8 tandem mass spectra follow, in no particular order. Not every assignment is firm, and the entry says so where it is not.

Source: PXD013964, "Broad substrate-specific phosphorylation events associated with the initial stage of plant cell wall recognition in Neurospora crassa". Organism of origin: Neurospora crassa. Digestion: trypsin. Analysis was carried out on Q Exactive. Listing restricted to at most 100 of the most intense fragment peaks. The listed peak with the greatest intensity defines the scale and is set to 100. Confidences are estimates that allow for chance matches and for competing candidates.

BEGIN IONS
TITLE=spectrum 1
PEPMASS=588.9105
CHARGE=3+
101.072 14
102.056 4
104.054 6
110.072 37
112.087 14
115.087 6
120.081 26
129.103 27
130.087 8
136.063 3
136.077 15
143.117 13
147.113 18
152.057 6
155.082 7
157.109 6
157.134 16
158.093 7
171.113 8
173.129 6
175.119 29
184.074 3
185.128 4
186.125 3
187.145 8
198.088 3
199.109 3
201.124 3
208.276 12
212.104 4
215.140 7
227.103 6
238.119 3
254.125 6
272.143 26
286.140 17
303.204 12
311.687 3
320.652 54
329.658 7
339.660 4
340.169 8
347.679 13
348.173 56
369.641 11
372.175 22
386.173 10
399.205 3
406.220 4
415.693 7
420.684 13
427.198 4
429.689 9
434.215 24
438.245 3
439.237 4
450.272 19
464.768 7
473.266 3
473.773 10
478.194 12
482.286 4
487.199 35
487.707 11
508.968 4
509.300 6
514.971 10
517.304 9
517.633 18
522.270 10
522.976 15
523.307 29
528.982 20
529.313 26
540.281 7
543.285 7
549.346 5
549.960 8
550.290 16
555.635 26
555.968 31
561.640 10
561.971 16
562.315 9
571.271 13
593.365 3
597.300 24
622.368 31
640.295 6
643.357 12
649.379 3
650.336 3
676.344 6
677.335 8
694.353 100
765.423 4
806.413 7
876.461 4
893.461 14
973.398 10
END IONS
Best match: RYGGHS(ph)MSDPGTTYR
ID confidence: strong
Mods: phosphorylation on S6
Theoretical neutral mass: 1763.7087 Da
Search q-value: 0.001
Fragment ions:
m/z 104.054: imm M
m/z 110.072: imm H
m/z 112.087: imm R-NH3
m/z 136.077: imm Y
m/z 157.109: y1-H2O
m/z 158.093: y1-NH3
m/z 175.119: y1
m/z 286.140: b5++
m/z 320.652: b6-H3PO4++
m/z 347.679: y6++
m/z 369.641: b6++
m/z 386.173: b7-H3PO4++
m/z 406.220: a4
m/z 429.689: b8-H3PO4++
m/z 434.215: b4
m/z 439.237: y3
m/z 487.199: b9-H3PO4++
m/z 522.270: y4-H2O
m/z 540.281: y4
m/z 571.271: b5
m/z 597.300: y5
m/z 640.295: b6-H3PO4
m/z 676.344: y6-H2O
m/z 677.335: y6-NH3
m/z 694.353: y6
m/z 973.398: b9-H3PO4

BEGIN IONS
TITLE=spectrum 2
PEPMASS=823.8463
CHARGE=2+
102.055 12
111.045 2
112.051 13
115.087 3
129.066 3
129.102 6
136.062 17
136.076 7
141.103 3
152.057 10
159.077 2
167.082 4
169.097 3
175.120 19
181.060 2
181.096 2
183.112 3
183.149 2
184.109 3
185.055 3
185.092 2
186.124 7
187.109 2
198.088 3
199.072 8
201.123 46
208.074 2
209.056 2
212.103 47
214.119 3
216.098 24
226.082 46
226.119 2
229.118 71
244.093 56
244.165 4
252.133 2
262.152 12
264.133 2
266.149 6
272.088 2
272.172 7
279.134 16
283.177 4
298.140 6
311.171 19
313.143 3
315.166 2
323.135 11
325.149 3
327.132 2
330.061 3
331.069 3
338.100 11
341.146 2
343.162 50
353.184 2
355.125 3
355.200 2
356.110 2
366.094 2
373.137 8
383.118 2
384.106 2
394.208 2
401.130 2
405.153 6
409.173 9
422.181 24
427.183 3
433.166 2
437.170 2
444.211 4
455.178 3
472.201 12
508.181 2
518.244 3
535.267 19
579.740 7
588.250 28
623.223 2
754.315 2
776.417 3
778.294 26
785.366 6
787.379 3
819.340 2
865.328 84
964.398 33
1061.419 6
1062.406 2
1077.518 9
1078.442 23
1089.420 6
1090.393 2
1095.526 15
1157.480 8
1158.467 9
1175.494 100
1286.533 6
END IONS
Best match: VENEPNVSY(ph)IC(cam)SR
ID confidence: very strong
Mods: phosphorylation on Y9 and carbamidomethylation on C11
Theoretical neutral mass: 1645.6807 Da
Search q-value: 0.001
Fragment ions:
m/z 102.055: imm E
m/z 136.076: imm Y
m/z 169.097: VS-H2O internal
m/z 175.120: y1
m/z 184.109: PN-CO internal
m/z 186.124: NV-CO internal
m/z 187.109: VS internal
m/z 201.123: a2
m/z 212.103: PN internal
m/z 214.119: NV internal
m/z 216.098: EN-CO internal
m/z 226.082: EN-H2O internal
m/z 229.118: b2
m/z 244.093: EN internal
m/z 262.152: y2
m/z 311.171: PNV internal
m/z 315.166: a3
m/z 323.135: NEP-H2O internal
m/z 325.149: b3-H2O
m/z 331.069: SY(ph) internal
m/z 341.146: NEP internal
m/z 343.162: b3
m/z 355.125: ENE-H2O internal
m/z 373.137: ENE internal
m/z 405.153: y3-NH3
m/z 422.181: y3
m/z 433.166: y6++
m/z 444.211: a4
m/z 455.178: b4-NH3
m/z 472.201: b4
m/z 518.244: y4-NH3
m/z 535.267: y4
m/z 579.740: y9-NH3++
m/z 588.250: y9++
m/z 754.315: PNVSY(ph)I internal
m/z 778.294: y5
m/z 865.328: y6
m/z 964.398: y7
m/z 1061.419: y8-NH3
m/z 1078.442: y8
m/z 1157.480: y9-H2O
m/z 1158.467: y9-NH3
m/z 1175.494: y9
m/z 1286.533: y10-H2O

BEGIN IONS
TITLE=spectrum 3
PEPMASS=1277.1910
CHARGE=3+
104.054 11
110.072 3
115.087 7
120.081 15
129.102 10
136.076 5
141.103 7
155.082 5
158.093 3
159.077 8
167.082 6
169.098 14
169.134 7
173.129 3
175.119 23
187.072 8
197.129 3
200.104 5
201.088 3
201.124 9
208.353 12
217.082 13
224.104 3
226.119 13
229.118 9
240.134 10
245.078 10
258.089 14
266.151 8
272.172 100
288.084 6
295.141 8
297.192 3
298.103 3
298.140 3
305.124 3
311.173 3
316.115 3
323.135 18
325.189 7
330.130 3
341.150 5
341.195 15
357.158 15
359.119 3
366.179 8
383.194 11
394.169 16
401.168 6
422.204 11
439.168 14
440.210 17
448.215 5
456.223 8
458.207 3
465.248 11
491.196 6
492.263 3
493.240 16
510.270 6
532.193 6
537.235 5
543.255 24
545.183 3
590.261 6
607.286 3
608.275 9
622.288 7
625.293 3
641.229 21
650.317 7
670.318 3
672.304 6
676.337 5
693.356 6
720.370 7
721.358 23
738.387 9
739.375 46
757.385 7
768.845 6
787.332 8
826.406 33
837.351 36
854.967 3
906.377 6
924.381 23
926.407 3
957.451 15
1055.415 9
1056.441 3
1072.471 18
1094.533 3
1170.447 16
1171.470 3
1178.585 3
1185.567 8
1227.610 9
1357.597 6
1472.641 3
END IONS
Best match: ANGPAVDLPC(cam)VTVDDMTDEADADGDIDMSPVSDS(ph)PR via the M+2 peak
ID confidence: strong
Mods: carbamidomethylation on C10 and phosphorylation on S34
Theoretical neutral mass: 3826.5533 Da
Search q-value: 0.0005
Fragment ions:
m/z 104.054: imm M
m/z 141.103: PA-CO internal
m/z 155.082: GP internal
m/z 158.093: a2
m/z 159.077: AD-CO internal
m/z 169.098: PA internal
m/z 169.134: PV-CO internal
m/z 173.129: VT-CO internal
m/z 175.119: y1
m/z 187.072: AD internal
m/z 197.129: PV internal
m/z 201.088: EA internal
m/z 201.124: VT internal
m/z 217.082: TD internal
m/z 226.119: GPA internal
m/z 229.118: DL internal
m/z 245.078: DE internal
m/z 258.089: PC(cam) internal
m/z 272.172: y2
m/z 288.084: DGD internal
m/z 298.103: DEA-H2O internal
m/z 316.115: DEA internal
m/z 323.135: b4-NH3
m/z 325.189: GPAV internal
m/z 330.130: VDD internal
m/z 341.195: y3-H3PO4
m/z 357.158: PC(cam)V internal
m/z 359.119: DADG internal
m/z 383.194: PAVD internal
m/z 394.169: b5-NH3
m/z 401.168: DGDI internal
m/z 439.168: y3
m/z 456.223: y4-H3PO4
m/z 458.207: PC(cam)VT internal
m/z 492.263: b6-H2O
m/z 493.240: b6-NH3
m/z 510.270: b6
m/z 543.255: y5-H3PO4
m/z 607.286: b7-H2O
m/z 608.275: b7-NH3
m/z 625.293: b7
m/z 641.229: y5
m/z 672.304: PC(cam)VTVD internal
m/z 720.370: b8-H2O
m/z 721.358: b8-NH3
m/z 738.387: b8
m/z 739.375: y7-H3PO4
m/z 826.406: y8-H3PO4
m/z 837.351: y7
m/z 906.377: y8-H2O
m/z 924.381: y8
m/z 957.451: y9-H3PO4
m/z 1055.415: y9
m/z 1072.471: y10-H3PO4
m/z 1094.533: b11
m/z 1170.447: y10
m/z 1185.567: y11-H3PO4
m/z 1357.597: y13-H3PO4
m/z 1472.641: y14-H3PO4

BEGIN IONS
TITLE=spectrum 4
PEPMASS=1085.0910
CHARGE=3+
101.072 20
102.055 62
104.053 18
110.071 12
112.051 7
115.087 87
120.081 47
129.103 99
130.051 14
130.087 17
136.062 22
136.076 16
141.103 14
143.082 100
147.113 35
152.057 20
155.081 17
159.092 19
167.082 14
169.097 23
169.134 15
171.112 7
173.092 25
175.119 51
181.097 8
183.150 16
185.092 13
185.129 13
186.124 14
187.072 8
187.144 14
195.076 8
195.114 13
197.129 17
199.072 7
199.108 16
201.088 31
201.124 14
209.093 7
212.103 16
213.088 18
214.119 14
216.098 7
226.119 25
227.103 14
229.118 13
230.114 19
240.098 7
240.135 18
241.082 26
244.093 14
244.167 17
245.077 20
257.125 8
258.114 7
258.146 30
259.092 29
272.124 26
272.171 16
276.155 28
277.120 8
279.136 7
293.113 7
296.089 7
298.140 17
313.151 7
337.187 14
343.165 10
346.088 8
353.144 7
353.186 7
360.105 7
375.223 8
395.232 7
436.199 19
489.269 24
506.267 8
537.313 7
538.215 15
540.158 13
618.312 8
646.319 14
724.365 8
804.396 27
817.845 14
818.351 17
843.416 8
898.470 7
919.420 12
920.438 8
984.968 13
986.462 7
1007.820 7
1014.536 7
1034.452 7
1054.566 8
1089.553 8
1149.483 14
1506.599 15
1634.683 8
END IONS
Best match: AAEES(ph)DDDDDFEVVKNNEDDDWENVEK via the M+2 peak
ID confidence: very strong
Mods: phosphorylation on S5
Theoretical neutral mass: 3250.2259 Da
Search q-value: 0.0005
Fragment ions:
m/z 102.055: imm E
m/z 115.087: a2
m/z 120.081: imm F
m/z 129.103: y1-H2O
m/z 130.087: y1-NH3
m/z 143.082: b2
m/z 147.113: y1
m/z 159.092: imm W
m/z 258.146: y2-H2O
m/z 272.124: b3
m/z 276.155: y2
m/z 343.165: ENV internal
m/z 346.088: DDD internal
m/z 360.105: EDD internal
m/z 375.223: y3
m/z 489.269: y4
m/z 618.312: y5
m/z 804.396: y6
m/z 817.845: y13++
m/z 818.351: y13++ isotope
m/z 919.420: y7
m/z 1034.452: y8
m/z 1149.483: y9
m/z 1506.599: y12
m/z 1634.683: y13

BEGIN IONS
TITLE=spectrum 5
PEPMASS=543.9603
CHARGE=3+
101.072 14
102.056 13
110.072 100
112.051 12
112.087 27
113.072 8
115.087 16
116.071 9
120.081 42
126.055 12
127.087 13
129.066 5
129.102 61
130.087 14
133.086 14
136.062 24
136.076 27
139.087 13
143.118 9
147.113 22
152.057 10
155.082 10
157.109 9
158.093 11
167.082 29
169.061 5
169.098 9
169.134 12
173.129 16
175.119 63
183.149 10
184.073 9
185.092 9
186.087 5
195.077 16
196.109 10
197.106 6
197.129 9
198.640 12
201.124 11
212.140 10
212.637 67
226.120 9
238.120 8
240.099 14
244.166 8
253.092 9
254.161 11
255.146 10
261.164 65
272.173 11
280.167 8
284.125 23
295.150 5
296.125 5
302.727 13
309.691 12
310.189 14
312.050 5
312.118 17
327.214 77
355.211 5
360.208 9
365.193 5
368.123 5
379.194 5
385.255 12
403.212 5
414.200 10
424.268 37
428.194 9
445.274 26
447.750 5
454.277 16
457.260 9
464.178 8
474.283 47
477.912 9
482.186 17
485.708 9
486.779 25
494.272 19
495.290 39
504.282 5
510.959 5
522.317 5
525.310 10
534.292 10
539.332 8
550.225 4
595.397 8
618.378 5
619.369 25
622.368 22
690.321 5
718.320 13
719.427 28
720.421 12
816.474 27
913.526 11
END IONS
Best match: RVAPPPPPPPPALS(ph)R via the M+1 peak
ID confidence: very strong
Mods: phosphorylation on S14
Theoretical neutral mass: 1627.8600 Da
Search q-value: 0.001
Fragment ions:
m/z 112.087: imm R-NH3
m/z 120.081: b2-NH3++
m/z 157.109: y1-H2O
m/z 158.093: y1-NH3
m/z 175.119: y1
m/z 212.637: b4++
m/z 261.164: b5++
m/z 309.691: b6++
m/z 310.189: b3-NH3
m/z 327.214: b3
m/z 424.268: b4
m/z 495.290: b10-NH3++
m/z 525.310: y5-H3PO4
m/z 618.378: b6
m/z 622.368: y6-H3PO4
m/z 719.427: y7-H3PO4
m/z 816.474: y8-H3PO4
m/z 913.526: y9-H3PO4

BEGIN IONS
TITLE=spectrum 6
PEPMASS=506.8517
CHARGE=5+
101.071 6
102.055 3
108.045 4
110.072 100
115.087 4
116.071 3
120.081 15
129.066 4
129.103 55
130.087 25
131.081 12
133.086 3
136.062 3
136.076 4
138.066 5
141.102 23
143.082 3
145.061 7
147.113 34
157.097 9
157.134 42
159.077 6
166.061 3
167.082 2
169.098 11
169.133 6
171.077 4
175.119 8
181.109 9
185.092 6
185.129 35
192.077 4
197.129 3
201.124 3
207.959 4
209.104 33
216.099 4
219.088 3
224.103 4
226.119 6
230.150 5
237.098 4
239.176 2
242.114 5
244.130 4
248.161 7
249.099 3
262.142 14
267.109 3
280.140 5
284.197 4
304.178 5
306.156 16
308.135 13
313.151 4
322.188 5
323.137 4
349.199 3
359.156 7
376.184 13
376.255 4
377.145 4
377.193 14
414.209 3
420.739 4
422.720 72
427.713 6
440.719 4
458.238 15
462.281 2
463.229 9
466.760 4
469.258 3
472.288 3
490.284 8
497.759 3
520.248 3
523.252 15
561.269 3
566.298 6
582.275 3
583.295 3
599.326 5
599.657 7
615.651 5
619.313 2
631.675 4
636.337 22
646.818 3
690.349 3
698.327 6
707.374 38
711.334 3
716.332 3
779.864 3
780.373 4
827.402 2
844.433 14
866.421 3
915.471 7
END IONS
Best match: AIVPSGASTGQHEAC(cam)ELRDGDKTK via the M+3 peak
ID confidence: strong
Mods: carbamidomethylation on C15
Theoretical neutral mass: 2526.2133 Da
Fragment ions:
m/z 101.071: imm Q
m/z 102.055: imm E
m/z 110.072: imm H
m/z 116.071: y2-NH3++
m/z 129.103: y1-H2O
m/z 130.087: y1-NH3
m/z 147.113: y1
m/z 157.134: a2
m/z 185.129: b2
m/z 216.099: SGA internal
m/z 224.103: PSG-H2O internal
m/z 230.150: y2-H2O
m/z 242.114: PSG internal
m/z 248.161: y2
m/z 284.197: b3
m/z 313.151: PSGA internal
m/z 376.255: y3
m/z 466.760: y8++
m/z 520.248: y13+++
m/z 646.818: y11++
m/z 711.334: y12++
m/z 716.332: y20+++
m/z 779.864: y13++

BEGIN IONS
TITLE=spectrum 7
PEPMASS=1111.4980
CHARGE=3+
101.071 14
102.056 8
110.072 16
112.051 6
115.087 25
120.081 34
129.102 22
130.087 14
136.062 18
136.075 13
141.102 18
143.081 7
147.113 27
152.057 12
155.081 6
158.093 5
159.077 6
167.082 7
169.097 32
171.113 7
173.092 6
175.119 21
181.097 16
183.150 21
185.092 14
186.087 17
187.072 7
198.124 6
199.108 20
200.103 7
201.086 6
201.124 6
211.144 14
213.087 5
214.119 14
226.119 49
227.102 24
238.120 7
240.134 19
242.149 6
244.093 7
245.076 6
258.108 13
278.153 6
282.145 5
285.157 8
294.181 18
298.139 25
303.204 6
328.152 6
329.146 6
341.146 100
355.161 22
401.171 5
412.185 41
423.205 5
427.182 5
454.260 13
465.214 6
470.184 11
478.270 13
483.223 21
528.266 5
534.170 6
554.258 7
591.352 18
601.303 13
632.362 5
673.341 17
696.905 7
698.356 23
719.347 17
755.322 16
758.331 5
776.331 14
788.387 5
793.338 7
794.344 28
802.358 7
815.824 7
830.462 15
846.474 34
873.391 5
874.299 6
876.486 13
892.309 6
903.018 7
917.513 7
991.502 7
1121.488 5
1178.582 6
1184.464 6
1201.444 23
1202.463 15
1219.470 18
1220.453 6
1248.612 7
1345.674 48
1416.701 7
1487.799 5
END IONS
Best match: ETAQS(ph)HSAPTEPQDAAAAAAPAADDGLDLSLMK via the M+2 peak
ID confidence: very weak
Lower-ranked matches: ET(ph)AQSHSAPTEPQDAAAAAAPAADDGLDLSLMK via the M+2 peak (very weak); ETAQSHS(ph)APTEPQDAAAAAAPAADDGLDLSLMK via the M+2 peak (very weak)
Fragment ions (best match):
m/z 101.071: imm Q
m/z 102.056: a1
m/z 110.072: imm H
m/z 129.102: y1-H2O
m/z 130.087: y1-NH3
m/z 147.113: y1
m/z 213.087: b2-H2O
m/z 214.119: AAA internal
m/z 240.134: AAP internal
m/z 258.108: DAA internal
m/z 278.153: y2
m/z 285.157: AAAA internal
m/z 328.152: PTE internal
m/z 329.146: DAAA internal
m/z 341.146: PQD internal
m/z 355.161: EPQ internal
m/z 412.185: b4-H2O
m/z 478.270: y4
m/z 483.223: PQDAA internal
m/z 554.258: PQDAAA internal
m/z 591.352: y5
m/z 673.341: y13++
m/z 794.344: b8-H3PO4
m/z 802.358: b16-H3PO4++
m/z 815.824: b15++
m/z 873.391: b18-H3PO4++
m/z 874.299: b8-H2O
m/z 876.486: y8
m/z 892.309: b8
m/z 991.502: y9
m/z 1121.488: b11-H3PO4
m/z 1201.444: b11-H2O
m/z 1219.470: b11
m/z 1248.612: y12
m/z 1345.674: y13
m/z 1416.701: y14

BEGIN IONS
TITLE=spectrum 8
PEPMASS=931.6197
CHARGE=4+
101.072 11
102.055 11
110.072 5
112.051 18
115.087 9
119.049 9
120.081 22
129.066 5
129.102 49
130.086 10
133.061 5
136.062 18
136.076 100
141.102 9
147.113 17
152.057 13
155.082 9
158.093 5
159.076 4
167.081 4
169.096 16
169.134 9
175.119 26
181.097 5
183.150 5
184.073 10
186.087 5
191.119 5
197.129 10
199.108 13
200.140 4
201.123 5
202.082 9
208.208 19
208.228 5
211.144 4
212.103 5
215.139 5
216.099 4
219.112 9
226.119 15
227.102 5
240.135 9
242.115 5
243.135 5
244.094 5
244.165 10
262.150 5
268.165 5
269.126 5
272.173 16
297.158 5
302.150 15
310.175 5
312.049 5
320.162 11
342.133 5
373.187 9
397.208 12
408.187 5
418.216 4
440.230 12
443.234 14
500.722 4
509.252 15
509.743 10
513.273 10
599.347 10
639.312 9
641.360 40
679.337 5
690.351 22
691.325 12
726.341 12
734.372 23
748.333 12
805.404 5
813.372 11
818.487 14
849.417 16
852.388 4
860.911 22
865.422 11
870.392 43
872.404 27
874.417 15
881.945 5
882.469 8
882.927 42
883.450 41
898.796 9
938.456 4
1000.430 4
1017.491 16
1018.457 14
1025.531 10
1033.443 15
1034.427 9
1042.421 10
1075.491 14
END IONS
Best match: RGEYGQGS(ph)SNYGSEDRDNEYGSSNYGSSNQSYK via the M+1 peak
ID confidence: very weak
Lower-ranked matches: RGEYGQGSS(ph)NYGSEDRDNEYGSSNYGSSNQSYK via the M+1 peak (very weak); RGEYGQGSSNYGS(ph)EDRDNEYGSSNYGSSNQSYK via the M+1 peak (very weak)
Fragment ions (best match):
m/z 101.072: imm Q
m/z 102.055: imm E
m/z 129.102: y1-H2O
m/z 130.086: y1-NH3
m/z 136.076: imm Y
m/z 147.113: y1
m/z 199.108: y3++
m/z 310.175: y2
m/z 320.162: y5++
m/z 397.208: y3
m/z 639.312: y5
m/z 691.325: b6
m/z 726.341: y6
m/z 748.333: b7
m/z 813.372: y7
m/z 852.388: y8-H2O
m/z 870.392: y8
m/z 1033.443: y9
m/z 1042.421: b19-H3PO4++